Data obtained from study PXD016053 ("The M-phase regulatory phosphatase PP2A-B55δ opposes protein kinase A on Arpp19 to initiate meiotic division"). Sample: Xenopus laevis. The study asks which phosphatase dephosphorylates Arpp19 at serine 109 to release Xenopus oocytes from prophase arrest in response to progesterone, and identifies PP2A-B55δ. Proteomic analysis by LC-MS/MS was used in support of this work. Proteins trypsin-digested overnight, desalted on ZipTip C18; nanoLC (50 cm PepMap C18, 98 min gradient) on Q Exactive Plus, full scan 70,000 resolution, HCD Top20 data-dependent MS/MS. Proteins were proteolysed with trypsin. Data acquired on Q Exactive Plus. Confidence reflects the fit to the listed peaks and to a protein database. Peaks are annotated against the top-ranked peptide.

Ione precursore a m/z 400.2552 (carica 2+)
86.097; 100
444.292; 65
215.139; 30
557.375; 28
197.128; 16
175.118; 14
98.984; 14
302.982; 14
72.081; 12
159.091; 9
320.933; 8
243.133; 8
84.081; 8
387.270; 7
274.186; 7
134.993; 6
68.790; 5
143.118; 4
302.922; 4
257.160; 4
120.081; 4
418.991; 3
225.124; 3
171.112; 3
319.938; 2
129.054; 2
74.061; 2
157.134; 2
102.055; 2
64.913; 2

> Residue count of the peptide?
It contains 7 residues.

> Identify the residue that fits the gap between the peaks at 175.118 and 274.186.
The step is 99.068; valine (V) has residue mass 99.068 and matches it.

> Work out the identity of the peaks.
ion	m/z
imm V	72.081
imm L/I	86.097
a1	102.055
int. IG-CO	143.118
int. IG	171.112
y1	175.118
a2	215.139
b2-H2O	225.124
b2	243.133
y2-NH3	257.160
y2	274.186
y3	387.270
y4	444.292
y5	557.375

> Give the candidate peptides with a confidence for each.
ELIGLVR, probability 99%

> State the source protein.
TATA-binding protein interacting (TIP20) domain-containing protein (XELAEV_18017531mg, A0A974DDC4), residues 816 to 822 (shared; other genes: 4).

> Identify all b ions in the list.
b2.